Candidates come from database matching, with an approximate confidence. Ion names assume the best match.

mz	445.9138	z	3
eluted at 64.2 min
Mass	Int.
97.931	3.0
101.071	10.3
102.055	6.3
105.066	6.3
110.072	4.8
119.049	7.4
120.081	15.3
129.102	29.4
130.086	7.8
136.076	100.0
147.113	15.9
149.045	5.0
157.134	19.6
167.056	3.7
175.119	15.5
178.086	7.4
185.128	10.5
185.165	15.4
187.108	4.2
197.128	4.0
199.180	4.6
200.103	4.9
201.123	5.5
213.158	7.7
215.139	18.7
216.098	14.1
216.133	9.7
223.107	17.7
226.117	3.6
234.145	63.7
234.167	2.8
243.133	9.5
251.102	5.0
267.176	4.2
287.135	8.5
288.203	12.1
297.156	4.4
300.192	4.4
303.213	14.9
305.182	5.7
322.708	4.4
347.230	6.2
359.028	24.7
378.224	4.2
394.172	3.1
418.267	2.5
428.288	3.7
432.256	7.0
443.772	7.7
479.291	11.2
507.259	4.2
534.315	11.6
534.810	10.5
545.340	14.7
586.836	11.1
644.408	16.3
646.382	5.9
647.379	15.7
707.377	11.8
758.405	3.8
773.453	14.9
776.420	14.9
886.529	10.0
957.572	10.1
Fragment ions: immonium Q (101.071), immonium E (102.055), immonium Y (136.076), y1 (175.119), a2 (223.107), b2 (251.102), int(SQA) (287.135), y2 (303.213), y5 2+ (322.708), y6-H2O 2+ (378.224), y3 (432.256), y7 2+ (443.772), y8 2+ (479.291), y9-H2O 2+ (534.315), y9-NH3 2+ (534.810), y4 (545.340), y10 2+ (586.836), y5 (644.408), y6 (773.453), y7 (886.529), y8 (957.572)
Interpretation: YSQALEVLEKR - 99%
Calculated monoisotopic mass: 1334.7194 Da | Mass error: +0.1 ppm | Cleavages seen: 10 of 10 | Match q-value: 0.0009 | Protein: Nuclear autoantigenic sperm protein (NEMVEDRAFT_v1g245662, A7SJG6) | Residues: 297-307 | Species: Nematostella vectensis | Observed mass: 1334.720 Da | Peptide ends: one end was not made by the enzyme | Residues whose order the peaks leave open: none

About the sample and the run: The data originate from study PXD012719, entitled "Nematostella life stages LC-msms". This one is from Nematostella vectensis. Enzymatic digestion was performed using trypsin. The peptide ions were fragmented by HCD; the mass spectrometer was Q Exactive.